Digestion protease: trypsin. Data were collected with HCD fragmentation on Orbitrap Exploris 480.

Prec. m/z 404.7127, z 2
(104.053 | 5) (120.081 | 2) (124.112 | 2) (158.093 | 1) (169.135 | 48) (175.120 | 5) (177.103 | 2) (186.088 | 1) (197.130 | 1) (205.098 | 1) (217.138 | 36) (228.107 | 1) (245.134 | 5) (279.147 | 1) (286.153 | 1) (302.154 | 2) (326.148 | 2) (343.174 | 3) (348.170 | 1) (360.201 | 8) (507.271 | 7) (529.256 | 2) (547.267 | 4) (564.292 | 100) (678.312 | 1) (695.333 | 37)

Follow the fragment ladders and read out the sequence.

The precursor ion (m/z 404.7127, charge 2+) has a neutral mass of 807.411 Da.

The y series is read from the C-terminus and starts from water plus a proton (19.018):
y1 175.120: +156.102 = R
y3 360.201: +185.081 = a gap that could be A + N, or G + Q
y4 507.271: +147.070 = F
y5 564.292: +57.021 = G
y6 695.333: +131.041 = M
Spacing between the final y ion and MH+: 113.09 = L/I

Take a proton (1.007) as the start and read the b series from the N-terminus:
b2 245.134: +244.127 = a gap that could be F + P, or L/I + M
b3 302.154: +57.020 = G

Combined: LMGF[185.081 Da]R. These steps give only the mass of each gap. I and L are not distinguished.

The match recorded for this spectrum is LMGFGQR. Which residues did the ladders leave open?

185.081 Da is GQ, whose residues add up to 185.080.
The peptide's calculated mass is 807.406 Da.

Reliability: secure
Fragment annotation: 104.053 immonium M, 120.081 immonium F, 158.093 y1-NH3, 175.120 y1, 177.103 int(GF-CO), 186.088 int(GQ), 205.098 int(GF), 217.138 a2, 245.134 b2, 286.153 y2-NH3, 302.154 b3, 343.174 y3-NH3, 348.170 y6^2, 360.201 y3, 507.271 y4, 547.267 y5-NH3, 564.292 y5, 678.312 y6-NH3, 695.333 y6